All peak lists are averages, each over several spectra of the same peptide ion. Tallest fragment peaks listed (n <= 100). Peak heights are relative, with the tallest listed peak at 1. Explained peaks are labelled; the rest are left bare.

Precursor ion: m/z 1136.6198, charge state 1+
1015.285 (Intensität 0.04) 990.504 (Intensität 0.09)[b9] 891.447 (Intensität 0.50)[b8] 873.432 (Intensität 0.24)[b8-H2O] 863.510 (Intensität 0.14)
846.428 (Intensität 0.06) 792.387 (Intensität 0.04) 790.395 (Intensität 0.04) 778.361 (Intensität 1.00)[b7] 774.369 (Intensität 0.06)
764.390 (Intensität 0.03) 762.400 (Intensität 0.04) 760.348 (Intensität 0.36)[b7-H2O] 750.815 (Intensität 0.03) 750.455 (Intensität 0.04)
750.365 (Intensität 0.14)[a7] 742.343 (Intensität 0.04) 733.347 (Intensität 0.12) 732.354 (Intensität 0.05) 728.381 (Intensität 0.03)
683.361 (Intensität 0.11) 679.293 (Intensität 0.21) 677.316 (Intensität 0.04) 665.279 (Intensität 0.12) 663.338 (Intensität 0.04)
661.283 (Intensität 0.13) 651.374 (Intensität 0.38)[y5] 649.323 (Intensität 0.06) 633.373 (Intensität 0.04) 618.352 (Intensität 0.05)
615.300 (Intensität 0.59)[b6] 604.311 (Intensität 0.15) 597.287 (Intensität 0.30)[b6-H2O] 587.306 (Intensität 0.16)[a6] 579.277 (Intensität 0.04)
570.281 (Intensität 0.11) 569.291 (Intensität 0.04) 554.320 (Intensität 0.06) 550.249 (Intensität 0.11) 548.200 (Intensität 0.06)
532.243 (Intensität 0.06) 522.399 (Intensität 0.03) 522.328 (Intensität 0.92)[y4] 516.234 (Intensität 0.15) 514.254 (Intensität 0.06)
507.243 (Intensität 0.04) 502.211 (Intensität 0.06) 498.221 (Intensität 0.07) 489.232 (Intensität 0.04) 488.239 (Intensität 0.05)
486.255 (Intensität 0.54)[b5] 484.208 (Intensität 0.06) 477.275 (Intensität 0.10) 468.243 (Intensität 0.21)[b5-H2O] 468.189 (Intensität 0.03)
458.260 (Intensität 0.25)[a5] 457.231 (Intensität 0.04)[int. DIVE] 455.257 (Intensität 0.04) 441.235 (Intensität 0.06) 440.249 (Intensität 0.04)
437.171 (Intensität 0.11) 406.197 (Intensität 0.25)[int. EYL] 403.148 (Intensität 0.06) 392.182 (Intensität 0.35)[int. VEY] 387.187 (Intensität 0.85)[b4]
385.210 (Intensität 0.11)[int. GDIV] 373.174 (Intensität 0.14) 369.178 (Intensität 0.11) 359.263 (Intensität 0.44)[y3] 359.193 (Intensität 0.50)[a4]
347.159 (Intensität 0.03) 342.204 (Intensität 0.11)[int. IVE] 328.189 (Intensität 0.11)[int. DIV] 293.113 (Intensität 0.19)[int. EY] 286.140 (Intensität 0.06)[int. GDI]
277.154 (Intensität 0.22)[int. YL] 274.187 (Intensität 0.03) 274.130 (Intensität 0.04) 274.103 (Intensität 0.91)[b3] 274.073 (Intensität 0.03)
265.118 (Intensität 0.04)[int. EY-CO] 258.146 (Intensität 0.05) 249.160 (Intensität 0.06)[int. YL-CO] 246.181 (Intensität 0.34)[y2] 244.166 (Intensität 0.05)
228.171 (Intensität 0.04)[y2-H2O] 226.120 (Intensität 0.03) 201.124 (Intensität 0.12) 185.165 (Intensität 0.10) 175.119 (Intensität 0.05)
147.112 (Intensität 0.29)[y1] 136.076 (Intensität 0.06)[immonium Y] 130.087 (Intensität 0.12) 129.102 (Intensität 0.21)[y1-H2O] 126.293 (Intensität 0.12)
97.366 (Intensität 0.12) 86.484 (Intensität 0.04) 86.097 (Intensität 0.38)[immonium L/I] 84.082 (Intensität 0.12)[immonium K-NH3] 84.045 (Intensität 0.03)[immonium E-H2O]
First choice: TGDIVEYLVK
Conf.: 99%
Also possible: -
Monoisotopic mass: 1135.6125 Da
Bond coverage: 7 of 9
Protein's organism: Escherichia coli
Order not fixed by the main ion series: T1-D3

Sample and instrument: The sample is from Escherichia coli. The fragmentation method was HCD.